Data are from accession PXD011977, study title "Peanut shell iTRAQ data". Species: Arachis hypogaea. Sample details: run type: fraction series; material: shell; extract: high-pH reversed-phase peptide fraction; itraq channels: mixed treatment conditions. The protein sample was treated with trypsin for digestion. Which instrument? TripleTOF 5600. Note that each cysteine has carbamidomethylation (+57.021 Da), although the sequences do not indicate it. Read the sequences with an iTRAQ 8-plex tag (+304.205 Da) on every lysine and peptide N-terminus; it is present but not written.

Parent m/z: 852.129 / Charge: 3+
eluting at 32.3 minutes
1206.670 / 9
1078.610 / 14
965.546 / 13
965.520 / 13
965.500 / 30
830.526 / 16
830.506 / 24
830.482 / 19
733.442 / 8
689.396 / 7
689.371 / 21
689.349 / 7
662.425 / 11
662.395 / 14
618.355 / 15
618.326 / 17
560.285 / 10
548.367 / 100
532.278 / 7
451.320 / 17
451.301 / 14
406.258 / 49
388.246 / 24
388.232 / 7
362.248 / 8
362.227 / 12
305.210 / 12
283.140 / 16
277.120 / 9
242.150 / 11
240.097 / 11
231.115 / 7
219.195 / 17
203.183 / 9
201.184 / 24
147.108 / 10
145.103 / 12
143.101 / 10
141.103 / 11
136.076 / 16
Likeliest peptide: TPN(+0.98)AYILQQFENPANPK
Reliability: highly likely, 95%
Alternatives: none close
PTMs: deamidation on N3
Explained intensity: 50%
Measured neutral mass: 2553.365 Da
Peak labels: 136.076 (Y immonium) | 242.150 (int LQ) | 277.120 (int FE) | 283.140 (int NPA) | 305.210 (whole tag) | 406.258 (b1) | 451.320 (y1) | 548.367 (y2) | 662.425 (y3) | 689.371 (b4) | 733.442 (y4) | 830.506 (y5) | 965.520 (b6) | 1078.610 (b7) | 1206.670 (b8)